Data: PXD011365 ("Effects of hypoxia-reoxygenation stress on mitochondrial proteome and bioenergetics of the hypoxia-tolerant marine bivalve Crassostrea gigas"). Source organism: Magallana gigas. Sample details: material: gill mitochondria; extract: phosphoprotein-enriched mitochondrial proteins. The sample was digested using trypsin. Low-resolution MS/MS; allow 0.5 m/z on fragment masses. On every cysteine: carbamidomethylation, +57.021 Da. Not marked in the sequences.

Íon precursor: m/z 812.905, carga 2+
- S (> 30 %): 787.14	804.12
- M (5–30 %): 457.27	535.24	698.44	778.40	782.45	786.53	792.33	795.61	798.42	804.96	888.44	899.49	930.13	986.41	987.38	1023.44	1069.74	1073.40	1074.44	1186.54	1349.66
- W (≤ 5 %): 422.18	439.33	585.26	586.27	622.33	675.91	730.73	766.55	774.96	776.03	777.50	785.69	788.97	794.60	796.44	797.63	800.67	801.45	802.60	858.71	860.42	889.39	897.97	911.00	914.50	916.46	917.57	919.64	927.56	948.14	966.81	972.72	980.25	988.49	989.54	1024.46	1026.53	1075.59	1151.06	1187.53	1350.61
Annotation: 457.27: y3 +YFK; 585.26: y4 +Q; 698.44: y5 +L; 986.41: y8 +SSN; 1073.40: y9 +S; 1186.54: y10 +L; 1349.66: y11 +Y; 927.56: b8; 422.18: b3-NH3; 535.24: b4-NH3; 622.33: b5-NH3; 1023.44: b9-NH3; 795.61: b7-H2O or y6-NH3; 804.12: prec-H2O^2; 987.38: y8 13C; 1024.46: b9-NH3 13C; 1074.44: y9 13C; 1187.53: y10 13C; 1350.61: y11 13C
Potential peptides:
1) QFYLSSSNLQYFK	firm, 99%
Monoisotopic mass: 1623.7933 Da
Explained intensity: 49%
Bonds covered: 7 of 12
Observed mass: 1623.795 Da